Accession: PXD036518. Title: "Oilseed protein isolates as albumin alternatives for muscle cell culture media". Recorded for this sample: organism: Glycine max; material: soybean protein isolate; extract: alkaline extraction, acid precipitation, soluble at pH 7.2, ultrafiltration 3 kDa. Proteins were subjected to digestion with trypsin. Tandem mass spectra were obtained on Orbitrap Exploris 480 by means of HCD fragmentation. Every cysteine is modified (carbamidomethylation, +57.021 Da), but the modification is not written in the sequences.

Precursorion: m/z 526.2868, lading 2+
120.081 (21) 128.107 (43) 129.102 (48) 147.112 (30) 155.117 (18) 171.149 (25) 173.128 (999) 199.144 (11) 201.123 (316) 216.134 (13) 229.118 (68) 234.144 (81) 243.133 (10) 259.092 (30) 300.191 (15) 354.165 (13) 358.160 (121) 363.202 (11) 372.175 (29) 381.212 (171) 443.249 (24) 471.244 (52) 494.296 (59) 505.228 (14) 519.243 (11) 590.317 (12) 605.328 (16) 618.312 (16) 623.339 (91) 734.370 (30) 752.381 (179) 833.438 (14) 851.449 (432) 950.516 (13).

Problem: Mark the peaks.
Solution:
120.081 → imm F
129.102 → y1-H2O
147.112 → y1
171.149 → int(VV-CO)
173.128 → a2
199.144 → int(VV)
201.123 → b2
216.134 → y2-H2O
229.118 → int(VE)
234.144 → y2
243.133 → int(EI)
259.092 → int(EE)
300.191 → b3
354.165 → int(EEI-H2O)
358.160 → int(VEE)
363.202 → y3-H2O
372.175 → int(EEI)
381.212 → y3
471.244 → int(VEEI)
494.296 → y4
519.243 → int(EEIF)
605.328 → y5-H2O
623.339 → y5
734.370 → y6-H2O
752.381 → y6
833.438 → y7-H2O
851.449 → y7
950.516 → y8

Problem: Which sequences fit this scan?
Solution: TVVEEIFSK 99%

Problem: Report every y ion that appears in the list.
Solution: y1, y2, y3, y4, y5, y6, y7 and y8.

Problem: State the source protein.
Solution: Allergen Gly m Bd 28K (Q9AVK8, Glycine max), residues 191 to 199 (other genes whose proteins hold it: 3).